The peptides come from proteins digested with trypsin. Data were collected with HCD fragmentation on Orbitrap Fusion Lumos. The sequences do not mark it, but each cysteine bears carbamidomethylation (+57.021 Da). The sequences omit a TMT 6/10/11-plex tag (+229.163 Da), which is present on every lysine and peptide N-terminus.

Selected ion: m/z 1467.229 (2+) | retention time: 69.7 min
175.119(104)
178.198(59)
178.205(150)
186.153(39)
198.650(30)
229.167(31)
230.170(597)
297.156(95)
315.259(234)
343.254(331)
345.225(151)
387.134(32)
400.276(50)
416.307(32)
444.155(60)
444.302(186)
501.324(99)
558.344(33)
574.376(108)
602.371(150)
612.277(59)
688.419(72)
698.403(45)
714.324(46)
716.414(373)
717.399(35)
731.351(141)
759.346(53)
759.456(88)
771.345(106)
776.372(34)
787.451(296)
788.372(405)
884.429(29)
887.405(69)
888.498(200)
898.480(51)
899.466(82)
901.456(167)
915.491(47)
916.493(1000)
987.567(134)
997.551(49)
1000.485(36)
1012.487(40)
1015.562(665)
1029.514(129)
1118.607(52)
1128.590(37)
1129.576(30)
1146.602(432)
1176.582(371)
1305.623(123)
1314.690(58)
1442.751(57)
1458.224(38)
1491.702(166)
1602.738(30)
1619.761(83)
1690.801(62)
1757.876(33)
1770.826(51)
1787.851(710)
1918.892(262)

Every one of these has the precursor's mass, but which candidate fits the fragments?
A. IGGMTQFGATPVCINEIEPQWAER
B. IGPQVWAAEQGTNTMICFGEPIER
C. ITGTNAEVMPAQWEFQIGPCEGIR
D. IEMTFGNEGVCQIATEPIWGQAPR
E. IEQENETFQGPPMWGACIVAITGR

Best fit: C
Matches (b and y ions) = 3 for A, 3 for B, 25 for C, 2 for D and 2 for E.

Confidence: 99%
Fragment matches: {"y1+": 175.119, "intact tag": 230.170, "PAQ internal": 297.156, "a1+": 315.259, "b1+": 343.254, "y3+": 345.225, "PCE internal": 387.134, "a2+": 416.307, "GPCE internal": 444.155, "b2+": 444.302, "b3+": 501.324, "a4+": 574.376, "b4+": 602.371, "PAQWE internal": 612.277, "a5+": 688.419, "b5-H2O+": 698.403, "y6-NH3+": 714.324, "b5+": 716.414, "y6+": 731.351, "PAQWEF internal": 759.346, "a6+": 759.456, "y7-NH3+": 771.345, "b6+": 787.451, "y7+": 788.372, "y8-NH3+": 884.429, "a7+": 888.498, "b7-H2O+": 898.480, "b7-NH3+": 899.466, "y8+": 901.456, "b7+": 916.493, "a8+": 987.567, "b8-H2O+": 997.551, "y17-H2O++": 1000.485, "y9-NH3+": 1012.487, "b8+": 1015.562, "y9+": 1029.514, "a9+": 1118.607, "b9-H2O+": 1128.590, "b9-NH3+": 1129.576, "b9+": 1146.602, "y10+": 1176.582, "y11+": 1305.623, "b11+": 1314.690, "b12+": 1442.751, "parent-H2O++": 1458.224, "y12+": 1491.702, "y13-NH3+": 1602.738, "y13+": 1619.761, "y14+": 1690.801, "b14+": 1757.876, "y15-NH3+": 1770.826, "y15+": 1787.851, "y16+": 1918.892}